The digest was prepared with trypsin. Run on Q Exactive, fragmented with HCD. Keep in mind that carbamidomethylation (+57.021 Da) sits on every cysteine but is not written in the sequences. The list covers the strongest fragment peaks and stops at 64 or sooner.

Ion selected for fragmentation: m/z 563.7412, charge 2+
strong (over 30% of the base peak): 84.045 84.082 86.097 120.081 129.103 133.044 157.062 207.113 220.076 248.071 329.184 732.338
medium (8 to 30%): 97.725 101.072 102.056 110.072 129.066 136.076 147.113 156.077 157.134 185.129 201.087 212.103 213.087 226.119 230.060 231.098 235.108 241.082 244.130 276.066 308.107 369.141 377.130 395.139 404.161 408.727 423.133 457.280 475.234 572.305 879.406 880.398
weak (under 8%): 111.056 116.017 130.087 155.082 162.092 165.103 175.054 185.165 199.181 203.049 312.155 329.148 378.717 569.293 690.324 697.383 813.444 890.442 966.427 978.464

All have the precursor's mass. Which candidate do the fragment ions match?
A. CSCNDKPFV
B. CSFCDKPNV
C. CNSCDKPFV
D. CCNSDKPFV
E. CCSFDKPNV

Answer: B, CSFCDKPNV.

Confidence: high
Interpreted peaks: 84.082 = imm. K-NH3 | 120.081 = imm. F | 133.044 = a1 | 220.076 = a2 | 230.060 = b2-H2O | 248.071 = b2 | 312.155 = y3-NH3 | 329.184 = y3 | 377.130 = b3-H2O | 395.139 = b3 | 404.161 = internal-CDK | 423.133 = internal-FCD | 457.280 = y4 | 572.305 = y5 | 732.338 = y6 | 879.406 = y7